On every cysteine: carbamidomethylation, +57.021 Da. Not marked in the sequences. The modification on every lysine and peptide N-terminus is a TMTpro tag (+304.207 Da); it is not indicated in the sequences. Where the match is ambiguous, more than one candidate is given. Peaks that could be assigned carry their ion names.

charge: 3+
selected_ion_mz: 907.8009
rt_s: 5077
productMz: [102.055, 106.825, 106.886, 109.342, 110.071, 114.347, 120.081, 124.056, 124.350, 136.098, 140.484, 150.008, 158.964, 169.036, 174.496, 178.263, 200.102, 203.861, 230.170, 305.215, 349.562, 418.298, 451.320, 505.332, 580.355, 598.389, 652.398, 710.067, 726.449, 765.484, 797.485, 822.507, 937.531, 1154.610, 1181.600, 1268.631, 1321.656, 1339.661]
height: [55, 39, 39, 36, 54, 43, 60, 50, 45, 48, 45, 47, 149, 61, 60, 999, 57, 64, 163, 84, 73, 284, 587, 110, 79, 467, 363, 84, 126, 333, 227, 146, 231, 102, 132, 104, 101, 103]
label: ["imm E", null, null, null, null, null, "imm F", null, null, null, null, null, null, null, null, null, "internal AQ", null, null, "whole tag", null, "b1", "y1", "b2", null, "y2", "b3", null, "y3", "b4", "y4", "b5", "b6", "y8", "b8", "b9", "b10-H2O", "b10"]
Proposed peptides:
1. ISFLGDEDSALDNGGEAQFK | 99%
Molecular formula: C107[13C]14H187N25[15N]4O41 | Monoisotopic mass: 2720.3790 Da | Backbone bonds with an ion: 14 of 19 | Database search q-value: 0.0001 | Organism: Mus musculus

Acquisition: The specimen is from Mus musculus. Sample details: material: heart. Peptides were produced with trypsin as the protease. The instrument was Orbitrap Fusion Lumos, and the fragmentation method was HCD.